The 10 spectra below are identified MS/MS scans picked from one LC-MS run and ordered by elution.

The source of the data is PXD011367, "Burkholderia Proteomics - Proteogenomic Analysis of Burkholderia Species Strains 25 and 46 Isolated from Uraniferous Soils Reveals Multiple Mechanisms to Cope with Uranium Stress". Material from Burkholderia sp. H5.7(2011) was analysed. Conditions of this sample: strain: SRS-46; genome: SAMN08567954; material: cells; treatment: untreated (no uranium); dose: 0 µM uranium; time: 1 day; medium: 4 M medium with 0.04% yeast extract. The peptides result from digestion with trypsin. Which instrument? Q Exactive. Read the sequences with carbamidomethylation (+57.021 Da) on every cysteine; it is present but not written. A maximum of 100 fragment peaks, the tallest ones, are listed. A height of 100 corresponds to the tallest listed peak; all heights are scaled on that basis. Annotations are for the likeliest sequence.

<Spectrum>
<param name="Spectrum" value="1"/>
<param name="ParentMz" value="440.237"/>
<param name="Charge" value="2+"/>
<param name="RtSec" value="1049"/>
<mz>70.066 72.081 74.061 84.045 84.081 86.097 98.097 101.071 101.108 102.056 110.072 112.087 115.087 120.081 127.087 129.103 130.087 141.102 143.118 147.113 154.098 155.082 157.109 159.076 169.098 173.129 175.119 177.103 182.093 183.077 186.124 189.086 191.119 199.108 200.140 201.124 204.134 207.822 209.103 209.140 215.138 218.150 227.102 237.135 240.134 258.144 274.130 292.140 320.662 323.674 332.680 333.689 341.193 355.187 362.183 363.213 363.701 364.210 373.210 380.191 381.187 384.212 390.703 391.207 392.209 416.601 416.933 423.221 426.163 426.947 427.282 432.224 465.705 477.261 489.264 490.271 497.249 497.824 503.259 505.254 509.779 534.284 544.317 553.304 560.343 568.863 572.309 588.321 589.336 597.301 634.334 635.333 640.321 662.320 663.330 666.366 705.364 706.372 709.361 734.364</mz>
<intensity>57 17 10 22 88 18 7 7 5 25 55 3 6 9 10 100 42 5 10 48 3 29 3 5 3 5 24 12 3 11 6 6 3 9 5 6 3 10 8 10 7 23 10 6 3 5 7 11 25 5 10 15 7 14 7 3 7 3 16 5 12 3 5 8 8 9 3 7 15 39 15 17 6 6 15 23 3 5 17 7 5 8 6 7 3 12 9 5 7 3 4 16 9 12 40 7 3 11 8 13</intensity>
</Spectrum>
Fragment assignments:
147.113,y1
204.134,y2
392.209,y4
489.264,y5
155.082,b2
292.140,b3
391.207,b4
129.103,y1-H2O
130.087,y1-NH3
186.124,y2-H2O
274.130,b3-H2O
127.087,a2
363.213,a4
70.066,imm(P)
72.081,imm(V)
74.061,imm(T)
84.081,imm(K-NH3)
101.108,imm(K)
110.072,imm(H)
Assignment: GPHVPSTGK (strong, 95%)
Monoisotopic mass: 878.4610 Da; Matched intensity: 40%; Residues whose order the peaks leave open: G1-P2, S6-T7

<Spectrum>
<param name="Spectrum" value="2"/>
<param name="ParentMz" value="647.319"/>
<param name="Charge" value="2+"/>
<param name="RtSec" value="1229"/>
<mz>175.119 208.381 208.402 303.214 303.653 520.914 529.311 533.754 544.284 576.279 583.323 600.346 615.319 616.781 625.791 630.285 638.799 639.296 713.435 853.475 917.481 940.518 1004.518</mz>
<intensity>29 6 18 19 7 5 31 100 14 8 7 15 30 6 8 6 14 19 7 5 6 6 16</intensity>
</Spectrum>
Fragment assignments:
175.119,y1
303.214,y2
529.311,y4
600.346,y5
713.435,y6
917.481,y8
1004.518,y9
576.279,y10++
583.323,y5-NH3
940.518,y9-CH4SO
544.284,y10-CH4SO++
615.319,precursor-CH4SO++
638.799,precursor-NH3++
639.296,precursor-NH3++ M+1
Assignment: AAM(ox)SGM(ox)LAPEKR (very strong, 99%)
Monoisotopic mass: 1292.6217 Da; Matched intensity: 58%; Residues whose order the peaks leave open: G5-M6, P9-E10

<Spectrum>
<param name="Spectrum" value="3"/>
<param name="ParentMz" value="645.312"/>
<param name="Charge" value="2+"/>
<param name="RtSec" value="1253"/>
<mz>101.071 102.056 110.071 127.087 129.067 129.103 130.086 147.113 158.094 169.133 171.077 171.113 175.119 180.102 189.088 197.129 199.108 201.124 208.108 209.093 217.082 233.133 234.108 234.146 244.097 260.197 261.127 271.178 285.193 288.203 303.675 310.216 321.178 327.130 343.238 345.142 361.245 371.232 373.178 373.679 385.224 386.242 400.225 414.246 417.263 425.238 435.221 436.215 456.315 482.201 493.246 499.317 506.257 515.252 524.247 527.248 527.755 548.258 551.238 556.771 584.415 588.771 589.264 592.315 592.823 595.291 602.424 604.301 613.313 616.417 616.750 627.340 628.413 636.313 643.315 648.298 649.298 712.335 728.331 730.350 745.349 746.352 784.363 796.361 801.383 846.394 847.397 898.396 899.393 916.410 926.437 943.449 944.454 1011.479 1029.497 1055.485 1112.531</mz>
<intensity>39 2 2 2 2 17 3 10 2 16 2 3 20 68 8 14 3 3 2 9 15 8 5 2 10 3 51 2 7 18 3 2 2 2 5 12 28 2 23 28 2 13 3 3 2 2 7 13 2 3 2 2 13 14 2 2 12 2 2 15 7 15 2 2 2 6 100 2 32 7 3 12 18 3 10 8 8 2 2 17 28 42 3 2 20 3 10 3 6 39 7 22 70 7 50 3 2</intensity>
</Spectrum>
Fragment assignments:
147.113,y1
234.146,y2
321.178,y3
435.221,y4
506.257,y5
643.315,y6
730.350,y7
801.383,y8
916.410,y9
1029.497,y10
515.252,y10++
588.771,y11++
261.127,b2
784.363,b7
129.103,y1-H2O
130.086,y1-NH3
712.335,y7-H2O
898.396,y9-H2O
899.393,y9-NH3
1011.479,y10-H2O
1112.531,y11-CH4SO
556.771,y11-CH4SO++
197.129,b2-CH4SO
310.216,b3-CH4SO
425.238,b4-CH4SO
233.133,a2
613.313,precursor-CH4SO++
636.313,precursor-H2O++
110.071,imm(H)
Assignment: LM(ox)IDASHANSSK (very strong, 99%)
Monoisotopic mass: 1288.6082 Da; Matched intensity: 32%; Residues whose order the peaks leave open: none

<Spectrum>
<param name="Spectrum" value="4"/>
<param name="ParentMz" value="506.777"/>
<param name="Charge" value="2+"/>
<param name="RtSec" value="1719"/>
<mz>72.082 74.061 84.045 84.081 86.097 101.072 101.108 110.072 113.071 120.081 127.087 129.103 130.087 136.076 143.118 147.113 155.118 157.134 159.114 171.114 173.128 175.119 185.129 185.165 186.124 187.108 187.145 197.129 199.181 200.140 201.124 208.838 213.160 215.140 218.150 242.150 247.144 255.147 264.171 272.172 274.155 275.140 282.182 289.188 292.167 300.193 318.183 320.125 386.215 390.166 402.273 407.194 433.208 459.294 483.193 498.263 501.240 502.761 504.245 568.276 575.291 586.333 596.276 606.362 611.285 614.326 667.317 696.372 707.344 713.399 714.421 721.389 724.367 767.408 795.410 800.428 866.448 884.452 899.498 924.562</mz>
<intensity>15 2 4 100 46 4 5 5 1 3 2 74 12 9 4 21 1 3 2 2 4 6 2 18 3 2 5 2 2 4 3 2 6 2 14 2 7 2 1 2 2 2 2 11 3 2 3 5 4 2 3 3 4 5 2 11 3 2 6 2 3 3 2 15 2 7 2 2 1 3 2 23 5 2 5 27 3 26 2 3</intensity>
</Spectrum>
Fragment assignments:
147.113,y1
218.150,y2
289.188,y3
402.273,y4
459.294,y5
606.362,y6
721.389,y7
884.452,y8
292.167,b2
407.194,b3
611.285,b5
724.367,b6
795.410,b7
866.448,b8
129.103,y1-H2O
130.087,y1-NH3
200.140,y2-H2O
201.124,y2-NH3
274.155,b2-H2O
275.140,b2-NH3
390.166,b3-NH3
707.344,b6-NH3
101.108,a1
264.171,a2
696.372,a6
767.408,a7
498.263,precursor-NH3++
242.150,internal-GLA
318.183,internal-FGL
320.125,internal-DFG
433.208,internal-DFGL
84.081,imm(K-NH3)
86.097,imm(L/I)
120.081,imm(F)
136.076,imm(Y)
Assignment: KYDFGLAAK (very strong, 99%)
Monoisotopic mass: 1011.5389 Da; Matched intensity: 70%; Residues whose order the peaks leave open: none

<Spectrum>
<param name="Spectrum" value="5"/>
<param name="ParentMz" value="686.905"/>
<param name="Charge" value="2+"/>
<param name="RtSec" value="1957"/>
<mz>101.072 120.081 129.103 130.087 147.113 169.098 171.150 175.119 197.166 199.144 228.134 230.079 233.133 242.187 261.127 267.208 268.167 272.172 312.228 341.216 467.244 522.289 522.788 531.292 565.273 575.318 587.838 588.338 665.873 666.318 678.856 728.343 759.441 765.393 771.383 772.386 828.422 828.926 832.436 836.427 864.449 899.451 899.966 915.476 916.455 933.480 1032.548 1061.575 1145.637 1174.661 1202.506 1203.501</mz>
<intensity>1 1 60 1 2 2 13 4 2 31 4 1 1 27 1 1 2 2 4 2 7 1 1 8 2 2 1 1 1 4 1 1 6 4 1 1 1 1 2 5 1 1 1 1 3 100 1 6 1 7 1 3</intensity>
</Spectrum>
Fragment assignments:
175.119,y1
565.273,y5
666.318,y6
765.393,y7
836.427,y8
933.480,y9
467.244,y9++
1061.575,y10
531.292,y10++
1174.661,y11
587.838,y11++
199.144,b2
312.228,b3
915.476,y9-H2O
916.455,y9-NH3
522.289,y10-H2O++
171.150,a2
169.098,internal-PA
242.187,internal-LK
268.167,internal-PAV
120.081,imm(F)
522.788,y10-H2O++ M+1
588.338,y11++ M+1
Assignment: VVLKPAVTFGGER (very strong, 99%)
Monoisotopic mass: 1371.7874 Da; Matched intensity: 69%; Residues whose order the peaks leave open: F9-E12

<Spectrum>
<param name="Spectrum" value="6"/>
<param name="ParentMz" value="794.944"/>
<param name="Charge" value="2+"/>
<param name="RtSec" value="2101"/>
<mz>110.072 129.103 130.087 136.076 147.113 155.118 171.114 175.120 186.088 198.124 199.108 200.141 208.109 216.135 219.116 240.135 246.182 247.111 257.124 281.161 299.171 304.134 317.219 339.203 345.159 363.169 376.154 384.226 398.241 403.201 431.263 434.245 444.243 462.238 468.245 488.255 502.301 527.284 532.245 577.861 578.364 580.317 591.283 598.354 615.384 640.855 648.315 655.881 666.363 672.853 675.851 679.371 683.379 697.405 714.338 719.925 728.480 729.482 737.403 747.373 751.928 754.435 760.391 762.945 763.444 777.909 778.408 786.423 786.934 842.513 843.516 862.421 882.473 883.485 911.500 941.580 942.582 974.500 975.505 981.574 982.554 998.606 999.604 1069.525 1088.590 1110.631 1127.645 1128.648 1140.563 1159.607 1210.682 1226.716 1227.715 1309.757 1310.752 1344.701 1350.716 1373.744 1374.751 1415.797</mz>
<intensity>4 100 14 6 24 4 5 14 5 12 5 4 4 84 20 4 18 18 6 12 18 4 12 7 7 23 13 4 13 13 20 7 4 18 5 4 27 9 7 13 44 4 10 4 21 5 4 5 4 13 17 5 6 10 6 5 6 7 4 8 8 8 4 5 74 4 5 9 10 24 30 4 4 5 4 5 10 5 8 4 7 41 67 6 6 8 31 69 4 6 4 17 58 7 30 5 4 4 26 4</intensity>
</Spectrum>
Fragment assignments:
147.113,y1
246.182,y2
317.219,y3
431.263,y4
502.301,y5
615.384,y6
842.513,y8
941.580,y9
998.606,y10
1127.645,y11
1226.716,y12
1373.744,y13
216.135,b2
363.169,b3
462.238,b4
591.283,b5
747.373,b7
974.500,b9
129.103,y1-H2O
130.087,y1-NH3
598.354,y6-NH3
981.574,y10-NH3
1309.757,y13-CH4SO
198.124,b2-H2O
199.108,b2-NH3
299.171,b3-CH4SO
345.159,b3-H2O
398.241,b4-CH4SO
527.284,b5-CH4SO
683.379,b7-CH4SO
434.245,a4
762.945,precursor-CH4SO++
786.423,precursor-NH3++
257.124,internal-ANA
376.154,internal-M(ox)VE
384.226,internal-GVNI
Assignment: SKM(ox)VEGVNILANAVK (very strong, 99%)
Monoisotopic mass: 1587.8654 Da; Matched intensity: 45%; Residues whose order the peaks leave open: S1-K2, N8-I9

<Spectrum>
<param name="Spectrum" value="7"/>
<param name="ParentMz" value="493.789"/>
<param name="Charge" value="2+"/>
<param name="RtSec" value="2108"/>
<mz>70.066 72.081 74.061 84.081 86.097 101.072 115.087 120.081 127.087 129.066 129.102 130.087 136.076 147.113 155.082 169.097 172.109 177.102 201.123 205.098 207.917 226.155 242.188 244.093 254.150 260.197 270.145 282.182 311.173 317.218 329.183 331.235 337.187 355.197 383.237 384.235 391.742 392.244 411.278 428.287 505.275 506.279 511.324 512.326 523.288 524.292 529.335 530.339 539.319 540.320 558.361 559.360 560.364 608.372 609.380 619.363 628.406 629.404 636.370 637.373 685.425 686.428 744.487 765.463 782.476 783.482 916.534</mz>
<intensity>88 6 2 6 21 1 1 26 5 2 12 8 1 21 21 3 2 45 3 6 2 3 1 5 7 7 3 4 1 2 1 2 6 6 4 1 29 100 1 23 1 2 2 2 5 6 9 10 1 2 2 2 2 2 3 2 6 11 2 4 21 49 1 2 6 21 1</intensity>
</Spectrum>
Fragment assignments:
147.113,y1
260.197,y2
331.235,y3
428.287,y4
529.335,y5
628.406,y6
685.425,y7
782.476,y8
391.742,y8++
205.098,b2
129.102,y1-H2O
130.087,y1-NH3
242.188,y2-H2O
511.324,y5-H2O
177.102,a2
127.087,internal-PG-CO
155.082,internal-PG
169.097,internal-PA
201.123,internal-VT
254.150,internal-PGV
270.145,internal-TPA
282.182,internal-PAL
355.197,internal-PGVT
523.288,internal-PGVTPA
70.066,imm(P)
72.081,imm(V)
74.061,imm(T)
84.081,imm(K-NH3)
86.097,imm(L/I)
120.081,imm(F)
Assignment: GFPGVTPALK (very strong, 99%)
Monoisotopic mass: 985.5597 Da; Matched intensity: 61%; Residues whose order the peaks leave open: G1-F2

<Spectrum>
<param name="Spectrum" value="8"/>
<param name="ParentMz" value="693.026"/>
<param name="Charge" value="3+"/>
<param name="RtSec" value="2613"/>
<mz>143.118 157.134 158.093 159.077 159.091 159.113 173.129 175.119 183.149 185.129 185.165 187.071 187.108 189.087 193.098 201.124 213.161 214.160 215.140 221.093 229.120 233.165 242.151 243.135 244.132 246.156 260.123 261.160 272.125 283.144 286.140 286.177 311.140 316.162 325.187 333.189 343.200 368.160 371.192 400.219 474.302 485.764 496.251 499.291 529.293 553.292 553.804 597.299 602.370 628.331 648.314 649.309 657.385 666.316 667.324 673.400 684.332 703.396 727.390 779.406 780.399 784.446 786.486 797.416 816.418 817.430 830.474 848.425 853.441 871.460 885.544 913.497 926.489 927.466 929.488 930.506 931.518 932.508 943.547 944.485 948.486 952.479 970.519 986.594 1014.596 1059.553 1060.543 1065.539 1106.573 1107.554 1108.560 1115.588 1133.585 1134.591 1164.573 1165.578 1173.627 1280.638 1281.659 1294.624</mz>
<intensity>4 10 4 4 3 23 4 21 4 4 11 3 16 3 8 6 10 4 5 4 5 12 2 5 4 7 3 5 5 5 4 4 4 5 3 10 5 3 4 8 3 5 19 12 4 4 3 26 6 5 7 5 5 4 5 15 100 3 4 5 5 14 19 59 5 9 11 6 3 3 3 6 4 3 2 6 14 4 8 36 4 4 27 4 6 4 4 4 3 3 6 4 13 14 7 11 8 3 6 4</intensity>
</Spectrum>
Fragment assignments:
175.119,y1
246.156,y2
333.189,y3
496.251,y4
597.299,y5
684.332,y6
797.416,y7
944.485,y8
1107.554,y9
1164.573,y10
187.108,b2
286.177,b3
529.293,b5
343.200,b7++
913.497,b9
970.519,b10
485.764,b10++
1133.585,b11
158.093,y1-NH3
316.162,y3-NH3
666.316,y6-H2O
779.406,y7-H2O
927.466,y8-NH3
159.113,a2
159.077,internal-SA
173.129,internal-LS-CO
187.071,internal-EG
189.087,internal-ST
193.098,internal-GY-CO
201.124,internal-LS
221.093,internal-GY
229.120,internal-VE
233.165,internal-FL-CO
261.160,internal-FL
272.125,internal-DGV
283.144,internal-YF-CO
286.140,internal-VEG
311.140,internal-YF
368.160,internal-GYF
371.192,internal-DGVV
400.219,internal-VKDG
1134.591,b11 M+1
Assignment: SVVKDGVVEGYFLSTYSAR (very strong, 99%)
Monoisotopic mass: 2076.0528 Da; Matched intensity: 60%; Residues whose order the peaks leave open: S1-V2, K4-D5, G6-V7, V8-E9

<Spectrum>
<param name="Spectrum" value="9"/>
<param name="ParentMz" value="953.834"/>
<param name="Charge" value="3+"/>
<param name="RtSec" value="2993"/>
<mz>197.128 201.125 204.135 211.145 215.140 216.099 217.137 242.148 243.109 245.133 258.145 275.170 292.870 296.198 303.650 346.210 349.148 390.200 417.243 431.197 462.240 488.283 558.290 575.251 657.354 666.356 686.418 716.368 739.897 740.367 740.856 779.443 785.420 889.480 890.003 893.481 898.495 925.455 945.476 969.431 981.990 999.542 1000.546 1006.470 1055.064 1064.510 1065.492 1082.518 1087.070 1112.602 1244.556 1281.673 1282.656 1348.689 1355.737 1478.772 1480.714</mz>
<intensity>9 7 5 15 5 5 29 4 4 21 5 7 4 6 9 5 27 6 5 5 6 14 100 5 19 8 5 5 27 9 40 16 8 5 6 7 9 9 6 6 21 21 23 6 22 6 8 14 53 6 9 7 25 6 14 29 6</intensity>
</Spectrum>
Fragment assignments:
390.200,y3
558.290,y5
657.354,y6
785.420,y7
898.495,y8
999.542,y9
889.480,y17++
349.148,b3
462.240,b4
969.431,b8
1082.518,b9
258.145,y2-H2O
1064.510,b9-H2O
1065.492,b9-NH3
243.109,internal-QGG
296.198,internal-PVV
1000.546,y9 M+1
Assignment: GYQISQYEIPVVQGGQITIQVPANEK (strong, 90%)
Monoisotopic mass: 2858.4814 Da; Matched intensity: 35%; Residues whose order the peaks leave open: G1-Q3, S5-E8, P10-I17, P22-A23, N24-K26
Probable co-eluting peptide: MLADSGLPIISADSM(ox)EEAAQKVVAAAAGK, charge 3, m/z 954.16; its peaks: y2 204.135, b2 245.133, y3 275.170, y4 346.210, y5 417.243, b4 431.197, y6 488.283, b6 575.251, y8 686.418

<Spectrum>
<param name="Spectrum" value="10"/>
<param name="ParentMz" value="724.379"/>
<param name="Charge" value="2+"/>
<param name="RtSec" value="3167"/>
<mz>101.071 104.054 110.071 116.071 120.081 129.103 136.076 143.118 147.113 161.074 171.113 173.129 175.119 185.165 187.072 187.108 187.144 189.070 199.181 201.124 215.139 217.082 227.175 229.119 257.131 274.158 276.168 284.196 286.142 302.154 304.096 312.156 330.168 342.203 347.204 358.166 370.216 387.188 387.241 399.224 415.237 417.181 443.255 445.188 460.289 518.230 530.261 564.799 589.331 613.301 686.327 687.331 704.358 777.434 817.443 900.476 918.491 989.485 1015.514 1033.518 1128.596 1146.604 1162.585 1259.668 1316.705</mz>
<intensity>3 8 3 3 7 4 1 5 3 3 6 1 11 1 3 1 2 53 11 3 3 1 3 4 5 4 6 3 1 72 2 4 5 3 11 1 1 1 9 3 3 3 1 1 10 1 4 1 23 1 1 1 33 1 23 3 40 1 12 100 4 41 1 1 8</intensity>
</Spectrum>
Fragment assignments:
175.119,y1
276.168,y2
347.204,y3
460.289,y4
589.331,y5
704.358,y6
817.443,y7
918.491,y8
1033.518,y9
1146.604,y10
1316.705,y12
189.070,b2
302.154,b3
415.237,b4
530.261,b5
687.331,y6-NH3
900.476,y8-H2O
1015.514,y9-H2O
1128.596,y10-H2O
564.799,y10-H2O++
613.301,b6-H2O
161.074,a2
274.158,a3
387.241,a4
143.118,internal-GL-CO
171.113,internal-GL
187.144,internal-TL-CO
199.181,internal-LI-CO
201.124,internal-ID-CO
215.139,internal-TL
217.082,internal-DT
227.175,internal-LI
229.119,internal-ID
284.196,internal-GLI
312.156,internal-IDT-H2O
330.168,internal-IDT
342.203,internal-LID
399.224,internal-GLID
104.054,imm(M)
Assignment: MGLIDTLDEIATR (very strong, 99%)
Monoisotopic mass: 1446.7388 Da; Matched intensity: 91%; Residues whose order the peaks leave open: none